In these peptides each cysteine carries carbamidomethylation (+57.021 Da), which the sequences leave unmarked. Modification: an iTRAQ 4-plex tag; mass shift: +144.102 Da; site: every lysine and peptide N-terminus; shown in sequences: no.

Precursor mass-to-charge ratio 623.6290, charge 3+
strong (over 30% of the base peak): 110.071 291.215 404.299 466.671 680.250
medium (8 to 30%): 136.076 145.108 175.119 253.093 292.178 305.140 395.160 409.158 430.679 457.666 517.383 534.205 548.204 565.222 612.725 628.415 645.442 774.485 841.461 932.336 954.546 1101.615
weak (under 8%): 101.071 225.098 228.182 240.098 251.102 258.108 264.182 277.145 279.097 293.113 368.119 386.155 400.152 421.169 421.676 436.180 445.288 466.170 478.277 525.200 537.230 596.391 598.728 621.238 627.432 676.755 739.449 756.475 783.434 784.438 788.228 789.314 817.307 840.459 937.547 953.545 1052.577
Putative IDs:
1) CMEDHDYEQLLK | high, 99%
Explained intensity: 74%
Backbone bonds with an ion: 11 of 11
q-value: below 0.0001
Organism: Mus musculus
Precursor neutral mass: 1867.865 Da
Order not shown by the fragments: none
What each peak is: 101.071: imm. Q; 110.071: imm. H; 136.076: imm. Y; 145.108: intact tag; 225.098: int(DH-28); 240.098: int(EQ-18); 251.102: int(DY-28); 253.093: int(DH); 258.108: int(EQ); 277.145: a1; 279.097: int(DY); 291.215: y1; 293.113: int(YE); 305.140: b1; 368.119: int(DHD); 400.152: b5-18^2; 404.299: y2; 409.158: b5^2; 421.169: int(YEQ); 436.180: b2; 457.666: b6-18^2; 466.671: b6^2; 517.383: y3; 537.230: a3; 548.204: b7^2; 565.222: b3; 612.725: b8^2; 627.432: y4-18; 628.415: y4-17; 645.442: y4; 676.755: b9^2; 680.250: b4; 756.475: y5-18; 774.485: y5; 789.314: a5; 817.307: b5; 932.336: b6; 937.547: y6; 1052.577: y7

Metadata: The sample under study is from Mus musculus. Proteins were cut into peptides with trypsin. What were the spectra measured on? Q Exactive.